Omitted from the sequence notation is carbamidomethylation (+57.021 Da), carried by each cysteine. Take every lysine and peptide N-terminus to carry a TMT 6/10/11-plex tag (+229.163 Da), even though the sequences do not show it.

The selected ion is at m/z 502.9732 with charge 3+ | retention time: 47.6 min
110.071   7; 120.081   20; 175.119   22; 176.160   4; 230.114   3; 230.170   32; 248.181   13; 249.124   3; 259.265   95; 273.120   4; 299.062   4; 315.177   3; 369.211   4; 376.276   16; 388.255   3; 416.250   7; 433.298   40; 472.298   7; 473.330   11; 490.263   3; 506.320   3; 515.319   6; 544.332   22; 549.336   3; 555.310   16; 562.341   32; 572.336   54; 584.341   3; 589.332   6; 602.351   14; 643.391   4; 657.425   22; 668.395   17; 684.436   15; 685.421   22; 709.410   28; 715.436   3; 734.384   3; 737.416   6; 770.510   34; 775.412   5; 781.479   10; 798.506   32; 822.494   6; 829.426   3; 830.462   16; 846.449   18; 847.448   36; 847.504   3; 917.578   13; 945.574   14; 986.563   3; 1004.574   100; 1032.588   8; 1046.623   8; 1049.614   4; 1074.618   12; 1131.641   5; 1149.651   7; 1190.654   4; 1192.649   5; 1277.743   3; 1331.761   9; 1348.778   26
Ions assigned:
y1 +K	376.276
y2 +G	433.298
y3 +E	562.341
y4 +F	709.410
y5 +L	822.494
b3 +RGE	572.336
b4 +I	685.421
b5 +L	798.506
b6 +F	945.574
b7 +E	1074.618
b8 +G	1131.641
y3-H2O	544.332
b3-NH3	555.310
b4-NH3	668.395
b5-NH3	781.479
a4	657.425
a5	770.510
a6	917.578
a7	1046.623
imm F	120.081
whole tag	230.170
Possible identities:
1) RGEILFEGK 0.99
Elemental formula: C63[13C]8H117N15[15N]2O18; Theoretical neutral mass: 1505.8972 Da; Error: +0.4 ppm; Share of listed intensity explained: 47%; Cleavages seen: 6 of 8; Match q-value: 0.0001; Source protein: Oligopeptide transport ATP-binding protein OppD (oppD, P24136); Precursor neutral mass: 1505.898 Da; Residues whose order the peaks leave open: R1-E3

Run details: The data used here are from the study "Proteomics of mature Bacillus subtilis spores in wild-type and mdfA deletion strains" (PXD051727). Species of origin: Bacillus subtilis PY79. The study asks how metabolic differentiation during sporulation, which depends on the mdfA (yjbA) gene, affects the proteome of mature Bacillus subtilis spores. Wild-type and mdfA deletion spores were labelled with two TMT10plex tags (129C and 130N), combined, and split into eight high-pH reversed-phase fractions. Experimental condition: strain: PY79; material: mature spores; extract: high pH reversed-phase peptide fraction; fraction: 5. Enzyme: trypsin. Instrument used: Orbitrap Fusion.